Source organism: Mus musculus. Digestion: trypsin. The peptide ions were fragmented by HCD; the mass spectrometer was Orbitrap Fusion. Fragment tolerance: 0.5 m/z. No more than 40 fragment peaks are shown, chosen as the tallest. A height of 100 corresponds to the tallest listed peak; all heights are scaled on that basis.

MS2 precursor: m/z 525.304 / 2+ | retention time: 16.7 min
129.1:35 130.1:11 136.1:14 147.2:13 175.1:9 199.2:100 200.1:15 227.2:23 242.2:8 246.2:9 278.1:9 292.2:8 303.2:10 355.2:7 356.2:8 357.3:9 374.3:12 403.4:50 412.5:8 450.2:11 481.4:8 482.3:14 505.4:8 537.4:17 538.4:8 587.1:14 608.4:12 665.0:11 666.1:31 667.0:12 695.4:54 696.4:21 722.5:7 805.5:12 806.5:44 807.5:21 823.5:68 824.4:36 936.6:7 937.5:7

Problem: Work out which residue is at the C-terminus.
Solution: Lysine, symbol K.

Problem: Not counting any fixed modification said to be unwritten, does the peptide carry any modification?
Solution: None.

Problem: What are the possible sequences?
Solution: LIQSAYQVK
Confidence: 99%

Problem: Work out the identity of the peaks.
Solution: 199.2 is a(2) | 823.5 is y(7) | 695.4 is y(6) | 403.4 is y(7)-H2O++ | 806.5 is y(7)-NH3 | 824.4 is y(7) M+1 | 129.1 is y(1)-H2O | 227.2 is b(2) | 696.4 is y(6) M+1 | 807.5 is y(7)-NH3 M+1 | 537.4 is y(4) | 136.1 is immonium Y | 147.2 is y(1) | 608.4 is y(5) | 374.3 is y(3) | 805.5 is y(7)-H2O | 357.3 is y(3)-NH3 | 246.2 is y(2) | 412.5 is y(7)++ | 538.4 is y(4) M+1 | 356.2 is y(3)-H2O | 936.6 is y(8) | 355.2 is b(3)

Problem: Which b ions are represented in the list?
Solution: b2 and b3.

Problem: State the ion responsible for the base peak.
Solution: The peak at m/z 199.2 is the ion a(2), which here means the first 2 residues (LI), charge 1+, minus CO.

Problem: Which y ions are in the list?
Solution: y1, y2, y3, y4, y5, y6, y7 and y8.

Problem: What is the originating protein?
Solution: Ecotropic viral integration site 5 protein (Evi5, P97366), residues 394 to 402.